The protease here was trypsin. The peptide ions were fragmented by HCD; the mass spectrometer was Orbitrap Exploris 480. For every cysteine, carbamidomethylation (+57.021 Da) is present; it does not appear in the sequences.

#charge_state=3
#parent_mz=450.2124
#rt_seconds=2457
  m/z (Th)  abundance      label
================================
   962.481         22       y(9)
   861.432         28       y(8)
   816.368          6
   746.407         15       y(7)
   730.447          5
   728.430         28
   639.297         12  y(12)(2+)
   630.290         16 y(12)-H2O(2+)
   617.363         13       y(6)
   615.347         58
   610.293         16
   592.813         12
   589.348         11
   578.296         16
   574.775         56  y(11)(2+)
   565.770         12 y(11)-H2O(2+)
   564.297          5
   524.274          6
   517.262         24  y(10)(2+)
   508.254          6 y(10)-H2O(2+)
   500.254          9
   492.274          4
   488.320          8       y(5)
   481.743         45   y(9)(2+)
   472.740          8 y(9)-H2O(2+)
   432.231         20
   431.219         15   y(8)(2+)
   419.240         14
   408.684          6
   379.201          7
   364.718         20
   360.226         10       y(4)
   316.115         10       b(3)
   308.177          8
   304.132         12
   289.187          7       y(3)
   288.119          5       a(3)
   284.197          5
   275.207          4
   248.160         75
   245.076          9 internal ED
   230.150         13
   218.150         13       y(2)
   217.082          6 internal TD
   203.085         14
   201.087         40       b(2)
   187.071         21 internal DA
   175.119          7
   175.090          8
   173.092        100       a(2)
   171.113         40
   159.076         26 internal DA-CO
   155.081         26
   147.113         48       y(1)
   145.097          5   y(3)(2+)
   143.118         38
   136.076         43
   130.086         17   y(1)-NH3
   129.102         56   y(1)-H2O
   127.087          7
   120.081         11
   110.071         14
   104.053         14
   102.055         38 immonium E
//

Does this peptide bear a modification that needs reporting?
No modifications to list.

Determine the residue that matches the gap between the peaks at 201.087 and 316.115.
It works out to 115.028, which fits aspartate (D) (residue mass 115.027).

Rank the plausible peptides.
AEDATDEEKAAAK, secure, 99%